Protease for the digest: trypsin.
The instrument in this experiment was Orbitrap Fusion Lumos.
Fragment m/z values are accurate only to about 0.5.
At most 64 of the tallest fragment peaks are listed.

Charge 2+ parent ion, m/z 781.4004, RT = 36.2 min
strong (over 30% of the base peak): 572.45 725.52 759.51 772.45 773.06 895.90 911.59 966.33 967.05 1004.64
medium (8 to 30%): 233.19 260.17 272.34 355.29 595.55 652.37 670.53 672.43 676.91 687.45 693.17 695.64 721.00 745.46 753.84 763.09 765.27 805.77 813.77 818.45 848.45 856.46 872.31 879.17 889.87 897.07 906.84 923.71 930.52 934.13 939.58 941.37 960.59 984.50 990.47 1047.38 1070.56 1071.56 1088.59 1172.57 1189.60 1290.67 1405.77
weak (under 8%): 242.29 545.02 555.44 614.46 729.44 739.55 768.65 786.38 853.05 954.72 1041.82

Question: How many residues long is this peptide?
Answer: 16 residues long.

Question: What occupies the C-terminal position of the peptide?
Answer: Arginine (R).

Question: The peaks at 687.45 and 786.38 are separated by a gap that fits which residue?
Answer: Taking the difference yields 98.93, in agreement with valine (V), residue mass 99.07.

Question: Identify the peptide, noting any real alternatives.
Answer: TASLTSAGSVDGSRPR
Chance of being right: 0.99
Could also be: none

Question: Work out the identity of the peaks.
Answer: b3-H2O 242.29 | b3 260.17 | y2 272.34 | b4-H2O 355.29 | y11^2 545.02 | y5-NH3 555.44 | y5 572.45 | y12^2 595.55 | b7-H2O 614.46 | y6 687.45 | y14^2 695.64 | precursor-H2O^2 772.45 | y7 786.38 | y8-NH3 856.46 | y9 930.52 | y10-NH3 984.50 | b11 990.47 | b12 1047.38 | y11-H2O 1070.56 | y11-NH3 1071.56 | y11 1088.59 | y12-NH3 1172.57 | y12 1189.60 | b14 1290.67

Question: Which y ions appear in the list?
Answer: y2, y5, y6, y7, y9, y11, y12 and y14.

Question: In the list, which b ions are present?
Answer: b3, b11, b12 and b14.

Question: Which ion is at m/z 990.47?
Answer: The ion b11 gives the peak at m/z 990.47; it corresponds to the first 11 residues (TASLTSAGSVD), charge 1+.

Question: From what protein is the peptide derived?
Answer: Protein NDRG4 isoform X1 (NDRG4, A0ABM5EU35), residues 366 to 381.